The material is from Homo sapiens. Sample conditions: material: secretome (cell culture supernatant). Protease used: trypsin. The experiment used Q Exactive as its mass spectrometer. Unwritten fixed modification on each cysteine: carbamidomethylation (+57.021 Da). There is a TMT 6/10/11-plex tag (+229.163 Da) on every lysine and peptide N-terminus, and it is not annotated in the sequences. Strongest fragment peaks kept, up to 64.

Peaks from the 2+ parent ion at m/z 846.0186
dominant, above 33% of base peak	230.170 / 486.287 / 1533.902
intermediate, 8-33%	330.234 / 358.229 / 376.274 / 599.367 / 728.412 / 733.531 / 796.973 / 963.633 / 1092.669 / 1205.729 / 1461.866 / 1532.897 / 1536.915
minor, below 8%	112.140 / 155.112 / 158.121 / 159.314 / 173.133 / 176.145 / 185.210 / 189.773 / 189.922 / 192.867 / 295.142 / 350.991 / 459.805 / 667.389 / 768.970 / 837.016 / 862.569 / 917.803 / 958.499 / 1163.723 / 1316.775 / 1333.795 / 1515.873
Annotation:
intact tag 230.170
b2 486.287
b1 358.229
y2 733.531
y1 376.274
y5 1092.669
a1 330.234
y4 963.633
b4 728.412
b3 599.367
y6 1205.729
y7 1333.795
y3 862.569
b6 958.499
y7-NH3 1316.775
precursor-H2O^2 837.016
Best candidate: QQLETEKK (99%)
PTMs: only the fixed ones
Matched intensity: 59%
Cleavages seen: 7 of 7
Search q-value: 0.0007
Protein: Ezrin (EZR, P15311)
Stretches of unproven order: none